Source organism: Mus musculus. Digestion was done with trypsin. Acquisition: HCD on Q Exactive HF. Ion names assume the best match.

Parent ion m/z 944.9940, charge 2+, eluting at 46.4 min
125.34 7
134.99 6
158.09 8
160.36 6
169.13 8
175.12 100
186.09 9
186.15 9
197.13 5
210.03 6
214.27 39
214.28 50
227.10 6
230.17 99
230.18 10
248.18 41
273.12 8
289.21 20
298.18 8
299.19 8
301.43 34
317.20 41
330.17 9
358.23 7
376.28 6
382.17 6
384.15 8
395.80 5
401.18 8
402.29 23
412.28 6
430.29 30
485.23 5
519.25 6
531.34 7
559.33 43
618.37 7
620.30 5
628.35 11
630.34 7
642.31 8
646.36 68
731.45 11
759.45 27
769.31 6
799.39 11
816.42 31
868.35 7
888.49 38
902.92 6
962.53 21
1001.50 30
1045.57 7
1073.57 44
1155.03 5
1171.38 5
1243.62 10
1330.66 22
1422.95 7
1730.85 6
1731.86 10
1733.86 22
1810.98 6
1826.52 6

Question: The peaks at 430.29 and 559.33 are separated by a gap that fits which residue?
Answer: The interval measures 129.04 and matches glutamate (E), residue mass 129.04.

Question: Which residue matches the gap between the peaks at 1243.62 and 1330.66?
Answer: The peaks are 87.04 apart, matching serine (S) with residue mass 87.03.

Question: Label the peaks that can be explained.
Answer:
y1+ 175.12
y4+ 519.25
y5+ 620.30
y7+ 816.42
y9+ 1001.50
y11+ 1243.62
y12+ 1330.66
b1+ 317.20
b2+ 430.29
b3+ 559.33
b4+ 646.36
b5+ 759.45
b6+ 888.49
b8+ 1073.57
y1-NH3+ 158.09
y2-NH3+ 273.12
y3-NH3+ 401.18
y7-NH3+ 799.39
b2-H2O+ 412.28
b4-H2O+ 628.35
a1+ 289.21
a2+ 402.29
a3+ 531.34
a4+ 618.37
a5+ 731.45
a8+ 1045.57
internal PV-CO 169.13
internal GQ 186.09
internal PV 197.13
internal PVT 298.18
internal LES 330.17
internal PVTTQD 642.31
whole tag 230.17

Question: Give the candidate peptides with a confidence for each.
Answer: (tmt)-SLESLEGQPVTTQDR [99%]

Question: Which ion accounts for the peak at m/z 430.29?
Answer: At m/z 430.29 the ion is b2+, which denotes the first 2 residues (SL), charge 1+.

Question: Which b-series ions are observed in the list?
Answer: b1, b2, b3, b4, b5, b6 and b8.